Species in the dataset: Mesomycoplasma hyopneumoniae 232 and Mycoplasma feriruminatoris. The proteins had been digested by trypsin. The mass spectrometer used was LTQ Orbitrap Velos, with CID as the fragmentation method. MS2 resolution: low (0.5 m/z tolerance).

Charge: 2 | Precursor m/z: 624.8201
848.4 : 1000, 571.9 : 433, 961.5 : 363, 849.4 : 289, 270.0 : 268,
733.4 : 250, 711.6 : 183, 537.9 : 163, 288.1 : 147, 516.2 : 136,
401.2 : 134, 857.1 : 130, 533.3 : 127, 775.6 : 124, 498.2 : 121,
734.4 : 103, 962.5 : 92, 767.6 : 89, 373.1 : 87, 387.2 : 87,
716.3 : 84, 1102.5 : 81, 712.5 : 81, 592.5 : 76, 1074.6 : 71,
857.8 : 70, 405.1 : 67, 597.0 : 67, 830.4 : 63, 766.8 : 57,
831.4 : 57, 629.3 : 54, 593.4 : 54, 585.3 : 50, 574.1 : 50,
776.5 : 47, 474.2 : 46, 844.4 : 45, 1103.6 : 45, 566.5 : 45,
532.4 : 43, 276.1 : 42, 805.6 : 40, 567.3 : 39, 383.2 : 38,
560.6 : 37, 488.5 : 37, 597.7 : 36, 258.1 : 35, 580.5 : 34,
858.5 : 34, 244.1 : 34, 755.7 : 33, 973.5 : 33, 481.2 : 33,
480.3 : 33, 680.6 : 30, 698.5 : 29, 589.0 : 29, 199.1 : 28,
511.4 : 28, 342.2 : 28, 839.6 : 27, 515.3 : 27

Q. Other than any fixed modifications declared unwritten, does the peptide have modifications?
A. No modifications to list.

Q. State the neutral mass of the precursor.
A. Multiplying (m/z − 1.00728) by 2 gives a neutral mass of 1247.626 Da.

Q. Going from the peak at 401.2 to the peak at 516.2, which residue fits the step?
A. The separation is 115.0, consistent with aspartate (D) at residue mass 115.0.

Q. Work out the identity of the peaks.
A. 276.1 [y2] | 405.1 [y3] | 533.3 [y4] | 733.4 [y6] | 848.4 [y7] | 961.5 [y8] | 481.2 [y8^2] | 1074.6 [y9] | 537.9 [y9^2] | 288.1 [b3] | 401.2 [b4] | 516.2 [b5] | 629.3 [b6] | 716.3 [b7] | 844.4 [b8] | 973.5 [b9] | 1102.5 [b10] | 258.1 [y2-H2O] | 387.2 [y3-H2O] | 515.3 [y4-H2O] | 830.4 [y7-H2O] | 270.0 [b3-H2O] | 383.2 [b4-H2O] | 498.2 [b5-H2O] | 698.5 [b7-H2O] | 373.1 [a4] | 734.4 [y6+i] | 849.4 [y7+i] | 962.5 [y8+i] | 1103.6 [b10+i]

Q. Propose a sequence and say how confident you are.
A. SSLIDLSQEEK, very strong

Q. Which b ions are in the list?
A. b3, b4, b5, b6, b7, b8, b9 and b10.

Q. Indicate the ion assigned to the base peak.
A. For m/z 848.4, the assignment is y7: the last 7 residues (DLSQEEK), charge 1+.